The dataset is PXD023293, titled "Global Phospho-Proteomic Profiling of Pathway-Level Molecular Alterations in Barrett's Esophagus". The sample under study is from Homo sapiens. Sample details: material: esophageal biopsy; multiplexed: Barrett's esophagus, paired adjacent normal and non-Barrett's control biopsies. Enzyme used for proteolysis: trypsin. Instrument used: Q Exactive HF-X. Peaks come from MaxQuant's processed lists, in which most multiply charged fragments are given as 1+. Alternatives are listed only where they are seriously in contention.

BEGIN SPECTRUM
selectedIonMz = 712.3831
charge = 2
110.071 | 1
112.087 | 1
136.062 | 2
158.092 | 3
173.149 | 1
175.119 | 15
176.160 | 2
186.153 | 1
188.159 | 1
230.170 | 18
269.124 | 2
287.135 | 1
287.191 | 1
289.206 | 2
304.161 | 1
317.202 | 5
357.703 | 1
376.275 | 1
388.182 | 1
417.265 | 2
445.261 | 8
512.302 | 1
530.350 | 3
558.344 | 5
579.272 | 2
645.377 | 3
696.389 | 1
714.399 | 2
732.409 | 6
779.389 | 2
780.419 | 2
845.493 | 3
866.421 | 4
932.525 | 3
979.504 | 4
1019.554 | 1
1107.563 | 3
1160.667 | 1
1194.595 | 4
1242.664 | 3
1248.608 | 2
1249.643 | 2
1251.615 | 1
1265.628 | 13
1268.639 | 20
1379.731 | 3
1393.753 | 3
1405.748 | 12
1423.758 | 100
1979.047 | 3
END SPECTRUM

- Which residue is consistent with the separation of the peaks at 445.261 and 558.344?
  The difference is 113.083, which corresponds to leucine or isoleucine (L/I), residue mass 113.084.

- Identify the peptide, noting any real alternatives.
  (+229.16)-SQISSLSSTER
Confidence: firm
Lower-ranked matches: nothing close

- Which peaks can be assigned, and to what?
  175.119 y1 +R
304.161 y2 +E
579.272 y5 +SST
779.389 y7 +SL
866.421 y8 +S
979.504 y9 +I
1107.563 y10 +Q
317.202 b1 +(+229.16)-S
445.261 b2 +Q
558.344 b3 +I
645.377 b4 +S
732.409 b5 +S
845.493 b6 +L
932.525 b7 +S
1019.554 b8 +S
1249.643 b10 +TE
158.092 y1-NH3
287.135 y2-NH3
388.182 y3-NH3
714.399 b5-H2O
289.206 a1
417.265 a2
530.350 a3
1423.758 precursor
112.087 immonium R-NH3
230.170 whole tag

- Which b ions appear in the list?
  b1, b2, b3, b4, b5, b6, b7, b8 and b10.